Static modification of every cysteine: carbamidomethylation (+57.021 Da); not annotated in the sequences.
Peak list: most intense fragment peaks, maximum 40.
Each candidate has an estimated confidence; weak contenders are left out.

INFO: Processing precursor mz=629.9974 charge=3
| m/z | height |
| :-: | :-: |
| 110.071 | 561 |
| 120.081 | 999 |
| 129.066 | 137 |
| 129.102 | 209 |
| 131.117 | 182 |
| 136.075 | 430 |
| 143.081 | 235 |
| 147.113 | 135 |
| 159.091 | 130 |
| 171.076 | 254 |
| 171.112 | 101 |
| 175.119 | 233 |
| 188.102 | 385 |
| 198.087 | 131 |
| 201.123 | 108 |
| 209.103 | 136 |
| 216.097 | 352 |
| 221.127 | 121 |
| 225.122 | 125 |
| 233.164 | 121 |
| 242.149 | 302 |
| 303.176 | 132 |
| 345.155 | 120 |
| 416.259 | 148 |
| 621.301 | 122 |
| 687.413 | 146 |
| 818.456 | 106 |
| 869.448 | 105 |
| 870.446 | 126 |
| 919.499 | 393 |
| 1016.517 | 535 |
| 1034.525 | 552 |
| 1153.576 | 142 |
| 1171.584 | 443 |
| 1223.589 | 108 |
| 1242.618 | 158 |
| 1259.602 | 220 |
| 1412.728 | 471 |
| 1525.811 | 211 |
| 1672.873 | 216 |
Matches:
1. NTFIGLAHN[+0.9840]TMGTLLAGR - 99%
Elemental formula: C82H134N24O25S
Theoretical neutral mass: 1886.9673 Da
Mass error: +1.6 ppm
Matched intensity: 72%
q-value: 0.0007
Precursor neutral mass: 1886.970 Da
Fragment annotation:
ion	m/z
y1	175.119
y3	303.176
y4	416.259
y7	687.413
y8	818.456
y9	919.499
y10	1034.525
y11	1171.584
y12	1242.618
y14	1412.728
y15	1525.811
y16	1672.873
b2	216.097
y10-H2O	1016.517
y11-H2O	1153.576
b2-H2O	198.087
b3-H2O	345.155
a2	188.102
int. AG	129.066
int. IG	171.112
int. AH	209.103
int. GLA	242.149
immonium H	110.071
immonium F	120.081

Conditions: Digestion protease: trypsin. The mass spectrometer was Q Exactive. Peaks come from MaxQuant's processed lists, in which most multiply charged fragments are given as 1+.